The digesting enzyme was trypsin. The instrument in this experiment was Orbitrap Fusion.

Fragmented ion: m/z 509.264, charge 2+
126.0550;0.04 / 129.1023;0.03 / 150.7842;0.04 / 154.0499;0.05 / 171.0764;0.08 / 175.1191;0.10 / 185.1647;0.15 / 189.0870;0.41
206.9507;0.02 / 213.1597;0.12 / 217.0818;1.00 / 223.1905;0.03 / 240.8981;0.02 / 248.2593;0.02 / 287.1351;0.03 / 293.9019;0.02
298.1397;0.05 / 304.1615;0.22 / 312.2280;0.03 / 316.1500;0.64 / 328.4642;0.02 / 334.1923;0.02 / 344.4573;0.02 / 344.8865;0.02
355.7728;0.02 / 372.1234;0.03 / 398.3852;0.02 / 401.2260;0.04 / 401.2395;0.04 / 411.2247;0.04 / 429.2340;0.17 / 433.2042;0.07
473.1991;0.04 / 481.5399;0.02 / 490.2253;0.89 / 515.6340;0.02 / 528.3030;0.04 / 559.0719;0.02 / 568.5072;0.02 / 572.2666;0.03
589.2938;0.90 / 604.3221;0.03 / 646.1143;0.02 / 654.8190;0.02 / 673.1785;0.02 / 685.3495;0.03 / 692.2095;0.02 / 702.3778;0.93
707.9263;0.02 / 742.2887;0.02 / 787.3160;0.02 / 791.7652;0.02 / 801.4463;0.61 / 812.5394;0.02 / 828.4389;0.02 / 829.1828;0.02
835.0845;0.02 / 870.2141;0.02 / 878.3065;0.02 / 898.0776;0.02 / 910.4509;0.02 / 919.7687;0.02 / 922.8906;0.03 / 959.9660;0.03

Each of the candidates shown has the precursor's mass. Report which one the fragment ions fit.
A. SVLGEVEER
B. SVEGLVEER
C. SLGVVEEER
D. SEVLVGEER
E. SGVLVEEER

D fits best. b and y ions matched to peaks: 3 for A, 5 for B, 3 for C, 12 for D and 3 for E.

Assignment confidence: 0.99
Peaks accounted for: 217.0818 b2 | 702.3778 y6 | 589.2938 y5 | 490.2253 y4 | 316.1500 b3 | 801.4463 y7 | 189.0870 a2 | 304.1615 y2 | 429.2340 b4 | 185.1647 VL-CO internal | 213.1597 VL internal | 175.1191 y1 | 433.2042 y3 | 298.1397 b3-H2O | 401.2395 a4 | 473.1991 y4-NH3 | 411.2247 b4-H2O | 528.3030 b5 | 401.2260 y7²⁺ | 287.1351 y2-NH3 | 685.3495 y6-NH3 | 572.2666 y5-NH3 | 312.2280 VLV internal